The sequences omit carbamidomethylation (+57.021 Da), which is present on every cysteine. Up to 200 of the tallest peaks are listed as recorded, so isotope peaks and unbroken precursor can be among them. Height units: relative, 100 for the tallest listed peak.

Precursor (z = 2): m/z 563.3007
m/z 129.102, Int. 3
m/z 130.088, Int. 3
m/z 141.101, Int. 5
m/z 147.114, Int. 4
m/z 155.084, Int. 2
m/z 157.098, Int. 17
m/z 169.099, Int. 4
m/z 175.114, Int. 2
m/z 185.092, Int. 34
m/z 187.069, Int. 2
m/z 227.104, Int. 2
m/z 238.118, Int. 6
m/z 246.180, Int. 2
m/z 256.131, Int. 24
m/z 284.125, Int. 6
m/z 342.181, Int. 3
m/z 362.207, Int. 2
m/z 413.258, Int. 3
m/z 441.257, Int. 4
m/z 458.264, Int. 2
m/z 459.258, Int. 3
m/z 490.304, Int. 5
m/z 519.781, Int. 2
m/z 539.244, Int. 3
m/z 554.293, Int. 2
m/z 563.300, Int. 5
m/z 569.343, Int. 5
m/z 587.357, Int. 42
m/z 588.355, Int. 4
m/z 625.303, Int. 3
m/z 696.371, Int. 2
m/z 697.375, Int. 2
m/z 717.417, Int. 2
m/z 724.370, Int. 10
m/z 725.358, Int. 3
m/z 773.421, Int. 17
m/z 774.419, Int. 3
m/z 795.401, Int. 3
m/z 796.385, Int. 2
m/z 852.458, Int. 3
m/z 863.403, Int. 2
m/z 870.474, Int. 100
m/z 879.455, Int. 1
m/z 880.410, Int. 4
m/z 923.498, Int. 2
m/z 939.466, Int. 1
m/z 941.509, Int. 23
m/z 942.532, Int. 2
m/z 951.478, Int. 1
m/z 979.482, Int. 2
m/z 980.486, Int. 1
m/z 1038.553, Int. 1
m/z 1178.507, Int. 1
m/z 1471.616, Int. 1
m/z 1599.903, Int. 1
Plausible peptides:
  SPAPGEPPFVK [99%]
Mods: none | Chemical formula: C53H80N12O15 | Calculated monoisotopic mass: 1124.5866 Da | Error: +0.2 ppm | Intensity explained: 83% | Backbone bonds with an ion: 8 of 10 | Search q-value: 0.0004 | Protein: Biotin carboxyl carrier protein of acetyl-CoA carboxylase (LOC101488597, A0A1S3E037) | Organism: Cicer arietinum | Measured neutral mass: 1124.587 Da | Order not fixed by the main ion series: G5-E6, P8-F9
Labelled peaks:
129.10 y1-H2O
130.09 y1-NH3
147.11 y1
157.10 a2
185.09 b2
227.10 EP internal
238.12 b3-H2O
246.18 y2
256.13 b3
284.13 PGE internal
342.18 PPF internal
490.30 y4
519.78 y10^2
539.24 b6
554.29 precursor-H2O^2
563.30 precursor^2
587.36 y5
588.36 y5 isotope
773.42 y7
774.42 y7 isotope
852.46 y8-H2O
870.47 y8
880.41 b9
923.50 y9-H2O
941.51 y9
979.48 b10
980.49 b10 isotope
1038.55 y10

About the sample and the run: Organism(s): Cicer arietinum. The proteins underwent trypsin digestion. Run on TripleTOF 6600.